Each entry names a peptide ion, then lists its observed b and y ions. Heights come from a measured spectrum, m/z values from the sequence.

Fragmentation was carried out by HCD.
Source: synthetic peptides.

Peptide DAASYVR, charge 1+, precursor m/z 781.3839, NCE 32
175.119 400 y1
187.071 60 b2
258.108 130 b3
274.187 30 y2
345.140 170 b4
437.251 40 y3
508.204 70 b5
524.283 50 y4
595.320 60 y5
607.272 40 b6
666.357 999 y6

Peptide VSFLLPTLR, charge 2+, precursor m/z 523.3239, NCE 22
187.108 170 b2
300.197 20 y5 2+
334.176 140 b3
430.274 270 y7 2+
447.260 190 b4
473.790 40 y8 2+
486.303 999 y4
560.344 180 b5
599.388 490 y5
712.472 250 y6
859.540 210 y7
946.572 90 y8

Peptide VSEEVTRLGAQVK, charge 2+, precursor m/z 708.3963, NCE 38
147.113 929 y1
187.108 480 b2
246.181 609 y2
316.150 110 b3
374.240 80 y3
401.209 60 b7 2+
445.193 340 b4
445.277 110 y4
486.303 60 y9 2+
502.298 180 y5
521.780 30 b10 2+
544.261 60 b5
550.825 130 y10 2+
585.809 40 b11 2+
615.382 230 y6
645.309 20 b6
658.862 519 y12 2+
771.484 160 y7
801.410 260 b7
872.531 599 y8
914.494 90 b8
971.600 470 y9
1042.553 559 b10
1100.642 480 y10
1170.611 999 b11
1229.685 360 y11
1269.680 120 b12
1316.717 519 y12

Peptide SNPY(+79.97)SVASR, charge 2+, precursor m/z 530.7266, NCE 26
202.082 70 b2
333.188 20 y3
430.189 999 y7 2+
487.211 10 y8 2+
519.289 20 y5
762.318 10 y6
859.371 170 y7

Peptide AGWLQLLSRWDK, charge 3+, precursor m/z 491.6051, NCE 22
129.066 110 b2
147.113 10 y1
315.145 160 b3
346.180 30 y5 2+
402.722 30 y6 2+
428.229 40 b4
459.264 70 y7 2+
523.293 410 y8 2+
579.835 999 y9 2+
669.372 10 b6
672.875 659 y10 2+
691.352 20 y5
701.385 729 y11 2+
804.436 20 y6
917.520 20 y7